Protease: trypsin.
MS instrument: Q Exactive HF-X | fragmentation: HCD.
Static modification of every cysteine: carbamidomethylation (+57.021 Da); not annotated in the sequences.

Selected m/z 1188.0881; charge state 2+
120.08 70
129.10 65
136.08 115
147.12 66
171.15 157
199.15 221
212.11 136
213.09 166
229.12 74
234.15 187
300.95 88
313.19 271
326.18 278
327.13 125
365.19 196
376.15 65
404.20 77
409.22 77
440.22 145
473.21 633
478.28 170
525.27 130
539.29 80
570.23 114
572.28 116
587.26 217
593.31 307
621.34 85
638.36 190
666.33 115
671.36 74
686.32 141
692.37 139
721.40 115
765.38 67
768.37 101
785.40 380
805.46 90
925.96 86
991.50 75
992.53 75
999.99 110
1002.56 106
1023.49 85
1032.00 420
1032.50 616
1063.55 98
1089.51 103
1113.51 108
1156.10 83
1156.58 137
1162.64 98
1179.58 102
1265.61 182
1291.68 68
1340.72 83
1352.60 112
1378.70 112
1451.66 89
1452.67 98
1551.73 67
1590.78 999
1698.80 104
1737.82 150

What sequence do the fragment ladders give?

Precursor m/z = 1188.0881, charge = 2+, neutral mass = 2374.162 Da.

y series, reading in from the C-terminus, initial value water plus a proton (19.018):
y1 147.12: +128.10 = K
y2 234.15: +87.03 = S
y3 365.19: +131.04 = M
y4 478.28: +113.09 = L/I
y5 593.31: +115.03 = D
y6 692.37: +99.06 = V
y7 805.46: +113.09 = L/I
y9 1063.55: +258.09 = possibly E + E
y11 1265.61: +202.06 = maybe A + M, or D + S; order not shown
y12 1378.70: +113.09 = L/I
y14 1590.78: +212.08 = maybe D + P; order not shown
y15 1737.82: +147.04 = M(+15.99)
Step from the last y ion to MH+: 637.35 = a gap of unknown composition

b ladder (N-terminus first), start = proton (1.007):
b2 199.15: +198.14 = possibly V + V
b3 313.19: +114.04 = N
b5 525.27: +212.08 = maybe D + P; order not shown
b6 638.36: +113.09 = L/I
b7 785.40: +147.04 = M(+15.99)

What the steps support is [gap 198.14]N[gap 212.08]LM[+15.9949][gap 212.08]L[gap 202.06][gap 258.09]LVDLMSK; they leave the rest open. L = Leu or Ile.

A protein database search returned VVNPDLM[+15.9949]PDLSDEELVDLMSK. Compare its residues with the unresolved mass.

198.14: VV, 198.137 by calculation
212.08: PD, 212.080 by calculation
212.08: PD, 212.080 by calculation
202.06: SD, 202.059 by calculation
258.09: EE, 258.085 by calculation
Whole peptide: calculated 2374.128 Da, measured 2374.162.

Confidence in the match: very strong
Fragment assignments: 1590.78: y14+; 473.21: internal-PDLM[+15.9949]; 1032.50: y18++ iso1; 1032.00: y18++; 785.40: b7+; 593.31: y5+; 326.18: internal-PDL; 313.19: b3+; 199.15: b2+; 365.19: y3+; 638.36: b6+; 234.15: y2+; 1265.61: y11+; 478.28: y4+; 213.09: internal-PD; 171.15: a2+; 1737.82: y15+; 440.22: internal-NPDL; 692.37: y6+; 212.11: internal-NP; 525.27: b5+; 327.13: internal-NPD; 721.40: b7-CH4SO+; 1378.70: y12+; 999.99: y18-CH4SO++; 1179.58: prec-NH3++; 768.37: b7-NH3+; 1063.55: y9+; 805.46: y7+; 925.96: y16++; 1023.49: y18-NH3++; 621.34: b6-NH3+; 229.12: internal-DL; 147.12: y1+; 129.10: y1-H2O+